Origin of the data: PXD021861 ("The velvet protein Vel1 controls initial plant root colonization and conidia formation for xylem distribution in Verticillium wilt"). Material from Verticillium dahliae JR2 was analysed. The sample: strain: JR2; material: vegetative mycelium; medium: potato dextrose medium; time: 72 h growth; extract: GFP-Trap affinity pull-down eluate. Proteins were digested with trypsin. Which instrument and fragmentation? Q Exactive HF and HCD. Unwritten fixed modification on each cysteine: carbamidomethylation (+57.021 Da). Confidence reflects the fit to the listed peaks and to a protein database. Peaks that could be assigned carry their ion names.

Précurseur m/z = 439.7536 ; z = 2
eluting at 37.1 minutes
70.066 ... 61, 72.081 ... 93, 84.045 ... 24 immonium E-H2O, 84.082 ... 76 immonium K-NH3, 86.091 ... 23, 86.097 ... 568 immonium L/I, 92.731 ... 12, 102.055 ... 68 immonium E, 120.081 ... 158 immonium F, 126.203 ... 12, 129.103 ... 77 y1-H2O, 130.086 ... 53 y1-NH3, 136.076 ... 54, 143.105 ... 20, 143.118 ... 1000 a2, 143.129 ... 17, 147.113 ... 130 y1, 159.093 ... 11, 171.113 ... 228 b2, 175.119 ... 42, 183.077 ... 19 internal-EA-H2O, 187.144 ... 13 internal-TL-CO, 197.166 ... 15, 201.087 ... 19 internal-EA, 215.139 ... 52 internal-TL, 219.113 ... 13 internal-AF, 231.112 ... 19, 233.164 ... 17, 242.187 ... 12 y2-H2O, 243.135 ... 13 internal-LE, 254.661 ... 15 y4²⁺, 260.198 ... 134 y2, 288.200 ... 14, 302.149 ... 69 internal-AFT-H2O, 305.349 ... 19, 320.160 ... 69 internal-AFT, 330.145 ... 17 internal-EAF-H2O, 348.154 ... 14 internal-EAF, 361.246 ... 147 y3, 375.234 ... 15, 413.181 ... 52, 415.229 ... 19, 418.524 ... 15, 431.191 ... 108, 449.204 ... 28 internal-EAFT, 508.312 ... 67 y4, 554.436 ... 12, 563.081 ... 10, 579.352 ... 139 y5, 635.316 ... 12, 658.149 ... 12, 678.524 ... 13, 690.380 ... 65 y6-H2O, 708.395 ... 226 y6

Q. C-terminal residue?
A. That is lysine (K).

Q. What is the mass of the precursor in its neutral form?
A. M = (m/z − 1.00728) × 2 = 877.493 Da.

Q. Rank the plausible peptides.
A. {"GLEAFTLK": "99%"}

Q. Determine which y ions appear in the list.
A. y1, y2, y3, y4, y5 and y6.

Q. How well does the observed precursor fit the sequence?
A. Theoretical m/z 439.7527; mass error +2.0 ppm.

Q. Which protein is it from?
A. Aminopeptidase (BJF96_g538, A0AA44WRC2), residues 636 to 643; the same sequence is also encoded elsewhere (other genes: 1).